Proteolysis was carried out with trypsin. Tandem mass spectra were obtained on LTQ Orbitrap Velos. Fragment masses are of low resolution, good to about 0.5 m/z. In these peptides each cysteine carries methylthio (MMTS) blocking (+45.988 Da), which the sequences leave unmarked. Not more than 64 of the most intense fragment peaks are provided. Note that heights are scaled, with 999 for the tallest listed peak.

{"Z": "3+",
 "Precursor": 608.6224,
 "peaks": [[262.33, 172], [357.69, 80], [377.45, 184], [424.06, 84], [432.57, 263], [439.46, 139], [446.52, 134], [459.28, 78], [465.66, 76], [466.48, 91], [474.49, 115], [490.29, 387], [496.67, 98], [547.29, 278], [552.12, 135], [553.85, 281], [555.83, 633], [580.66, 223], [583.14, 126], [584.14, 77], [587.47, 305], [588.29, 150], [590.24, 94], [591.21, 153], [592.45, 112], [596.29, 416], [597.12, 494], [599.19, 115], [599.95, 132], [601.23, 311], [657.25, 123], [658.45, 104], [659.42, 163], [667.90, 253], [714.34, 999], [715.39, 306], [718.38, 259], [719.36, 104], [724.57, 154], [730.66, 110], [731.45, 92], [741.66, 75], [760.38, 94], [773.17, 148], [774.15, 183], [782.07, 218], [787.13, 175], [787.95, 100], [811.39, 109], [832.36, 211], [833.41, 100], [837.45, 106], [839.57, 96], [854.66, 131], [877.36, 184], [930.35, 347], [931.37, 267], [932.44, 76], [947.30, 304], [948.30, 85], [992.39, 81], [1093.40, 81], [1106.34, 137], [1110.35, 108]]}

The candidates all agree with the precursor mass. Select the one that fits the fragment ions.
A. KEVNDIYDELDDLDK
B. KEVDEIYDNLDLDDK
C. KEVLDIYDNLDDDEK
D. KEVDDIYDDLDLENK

B. Matches among the b and y ions: 10 for A, 22 for B, 3 for C and 9 for D.

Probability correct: 0.99
Fragment assignments: 490.29: y4, 718.38: y6, 832.36: y7, 947.30: y8, 474.49: y8^2, 555.83: y9^2, 601.23: b5, 714.34: b6, 357.69: b6^2, 877.36: b7, 439.46: b7^2, 992.39: b8, 496.67: b8^2, 553.85: b9^2, 724.57: b12^2, 782.07: b13^2, 1093.40: y9-17, 667.90: b11^2 or y11-18^2, 839.57: b14^2 or y14-18^2, 715.39: b6 isotope, 719.36: y6 isotope, 833.41: y7 isotope, 948.30: y8 isotope